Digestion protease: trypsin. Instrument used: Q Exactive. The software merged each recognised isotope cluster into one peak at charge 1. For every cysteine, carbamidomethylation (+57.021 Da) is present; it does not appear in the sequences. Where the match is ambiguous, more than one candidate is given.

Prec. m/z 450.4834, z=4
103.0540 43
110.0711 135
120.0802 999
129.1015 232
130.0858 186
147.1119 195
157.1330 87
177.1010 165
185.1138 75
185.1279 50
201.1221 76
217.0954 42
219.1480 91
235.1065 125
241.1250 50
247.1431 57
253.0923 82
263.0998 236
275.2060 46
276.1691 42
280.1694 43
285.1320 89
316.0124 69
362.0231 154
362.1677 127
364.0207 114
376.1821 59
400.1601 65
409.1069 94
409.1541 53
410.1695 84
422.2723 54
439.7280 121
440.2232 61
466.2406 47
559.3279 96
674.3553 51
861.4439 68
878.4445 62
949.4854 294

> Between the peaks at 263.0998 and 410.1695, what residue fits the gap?
Spacing 147.0697 -> phenylalanine (F), residue mass 147.0684.

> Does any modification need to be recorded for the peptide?
None to report.

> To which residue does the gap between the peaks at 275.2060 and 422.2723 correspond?
gap=147.0663; residue=phenylalanine (F); residue mass=147.0684

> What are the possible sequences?
FDFVDLLAGFDHFKK [0.99]

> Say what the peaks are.
110.0711 [H immonium], 120.0802 [F immonium], 129.1015 [y1-H2O], 130.0858 [y1-NH3], 147.1119 [y1], 157.1330 [int LA-CO], 185.1279 [int LA], 219.1480 [int FV-CO], 235.1065 [a2], 247.1431 [int FV], 253.0923 [int DH], 263.0998 [b2], 275.2060 [y2], 276.1691 [int FK], 280.1694 [y4(2+)], 285.1320 [int HF], 362.1677 [int DFV], 400.1601 [int FDH], 410.1695 [b3], 422.2723 [y3], 439.7280 [y7(2+)], 466.2406 [y8-H2O(2+)], 559.3279 [y4], 674.3553 [y5], 878.4445 [y7], 949.4854 [y8]

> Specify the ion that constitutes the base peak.
At m/z 120.0802: F immonium, corresponding to the immonium ion of phenylalanine.

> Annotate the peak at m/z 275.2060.
What appears at m/z 275.2060 is y2, namely the last 2 residues (KK), charge 1+.